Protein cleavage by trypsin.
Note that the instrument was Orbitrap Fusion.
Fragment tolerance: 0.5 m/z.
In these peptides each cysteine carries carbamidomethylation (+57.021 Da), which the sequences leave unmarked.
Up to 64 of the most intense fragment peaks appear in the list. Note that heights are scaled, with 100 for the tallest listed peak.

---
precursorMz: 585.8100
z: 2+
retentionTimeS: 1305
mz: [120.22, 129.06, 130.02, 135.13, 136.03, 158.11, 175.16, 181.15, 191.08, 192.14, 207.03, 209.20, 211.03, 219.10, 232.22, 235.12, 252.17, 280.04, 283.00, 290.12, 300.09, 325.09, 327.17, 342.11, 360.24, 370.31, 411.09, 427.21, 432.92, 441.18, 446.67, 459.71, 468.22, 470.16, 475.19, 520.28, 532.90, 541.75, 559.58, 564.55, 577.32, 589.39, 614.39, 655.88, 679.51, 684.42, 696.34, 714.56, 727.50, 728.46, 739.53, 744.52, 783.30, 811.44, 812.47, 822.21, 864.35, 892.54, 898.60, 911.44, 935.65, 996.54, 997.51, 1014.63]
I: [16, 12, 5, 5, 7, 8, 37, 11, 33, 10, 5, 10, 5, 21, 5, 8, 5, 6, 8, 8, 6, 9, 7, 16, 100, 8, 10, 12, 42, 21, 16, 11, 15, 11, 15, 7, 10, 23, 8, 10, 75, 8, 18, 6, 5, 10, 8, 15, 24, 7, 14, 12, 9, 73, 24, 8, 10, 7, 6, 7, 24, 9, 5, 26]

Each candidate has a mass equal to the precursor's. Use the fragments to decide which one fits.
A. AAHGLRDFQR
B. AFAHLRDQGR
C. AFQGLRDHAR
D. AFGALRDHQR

(B)
The b and y ion matches total 4 for A, 13 for B, 3 for C and 3 for D.

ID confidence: 99%
Labelled peaks: Imm-F (120.22), y1-NH3 (158.11), y1 (175.16), a2 (191.08), b2 (219.10), y2 (232.22), b3 (290.12), y3-H2O (342.11), y3 (360.24), b4 (427.21), y7²⁺ (441.18), y4 (475.19), b6-NH3 (679.51), b6 (696.34), y6 (744.52), b7 (811.44), b7 13C (812.47), a8 (911.44), b9 (996.54), b9 13C (997.51)